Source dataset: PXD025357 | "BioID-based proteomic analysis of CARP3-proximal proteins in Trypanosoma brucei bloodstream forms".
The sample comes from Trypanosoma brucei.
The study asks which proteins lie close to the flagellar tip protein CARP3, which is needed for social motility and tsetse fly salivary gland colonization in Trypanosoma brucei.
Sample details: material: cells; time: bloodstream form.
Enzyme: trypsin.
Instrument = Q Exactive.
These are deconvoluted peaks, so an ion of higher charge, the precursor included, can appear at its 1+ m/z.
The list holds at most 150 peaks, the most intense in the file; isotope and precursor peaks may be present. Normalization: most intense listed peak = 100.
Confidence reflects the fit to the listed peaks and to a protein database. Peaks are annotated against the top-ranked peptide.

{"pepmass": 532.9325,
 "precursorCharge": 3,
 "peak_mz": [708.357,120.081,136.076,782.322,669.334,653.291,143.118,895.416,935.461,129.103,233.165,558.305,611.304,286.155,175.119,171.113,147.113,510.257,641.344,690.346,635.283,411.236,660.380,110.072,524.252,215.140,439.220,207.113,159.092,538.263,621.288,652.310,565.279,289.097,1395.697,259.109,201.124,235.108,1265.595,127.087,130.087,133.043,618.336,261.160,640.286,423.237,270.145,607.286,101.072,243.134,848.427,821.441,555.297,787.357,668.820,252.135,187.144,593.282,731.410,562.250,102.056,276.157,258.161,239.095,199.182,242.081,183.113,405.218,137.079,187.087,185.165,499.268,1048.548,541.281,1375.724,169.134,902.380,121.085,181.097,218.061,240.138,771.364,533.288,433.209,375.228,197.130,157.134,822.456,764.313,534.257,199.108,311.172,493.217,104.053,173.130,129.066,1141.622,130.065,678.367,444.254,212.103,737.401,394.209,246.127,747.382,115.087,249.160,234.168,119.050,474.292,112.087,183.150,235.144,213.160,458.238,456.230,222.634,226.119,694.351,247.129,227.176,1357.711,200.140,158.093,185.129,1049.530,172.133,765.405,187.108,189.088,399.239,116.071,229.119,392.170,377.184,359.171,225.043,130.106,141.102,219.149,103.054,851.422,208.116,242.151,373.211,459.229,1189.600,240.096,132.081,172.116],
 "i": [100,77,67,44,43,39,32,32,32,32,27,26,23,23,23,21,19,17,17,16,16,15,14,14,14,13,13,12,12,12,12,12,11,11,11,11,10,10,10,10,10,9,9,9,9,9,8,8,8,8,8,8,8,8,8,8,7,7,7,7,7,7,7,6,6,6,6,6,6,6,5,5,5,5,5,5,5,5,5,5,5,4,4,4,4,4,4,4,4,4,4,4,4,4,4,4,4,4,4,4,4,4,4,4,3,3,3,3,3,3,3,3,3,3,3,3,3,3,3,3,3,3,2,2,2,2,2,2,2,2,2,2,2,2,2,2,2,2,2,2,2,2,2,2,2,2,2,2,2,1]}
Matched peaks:
mz,ion
175.119,y1 +R
618.336,y4 +WKE
747.382,y5 +E
848.427,y6 +T
935.461,y7 +S
1048.548,y8 +I
1265.595,y10 +GC[+57.0215]
668.820,y11++ +A
261.160,b2 +FL
158.093,y1-NH3
286.155,y2-H2O
459.229,y7-H2O++
233.165,a2
102.056,E immonium
112.087,R-NH3 immonium
120.081,F immonium
133.043,C(cam) immonium
159.092,W immonium
121.085,F immonium isotope
234.168,a2 isotope
Likeliest peptide: FLAGC[+57.0215]ISTEWKER
Assignment confidence: 99%
Mods: carbamidomethylation on C5
Formula: C71H109N19O21S
Error: -0.6 ppm
Intensity explained: 19%
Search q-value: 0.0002
Species: Trypanosoma brucei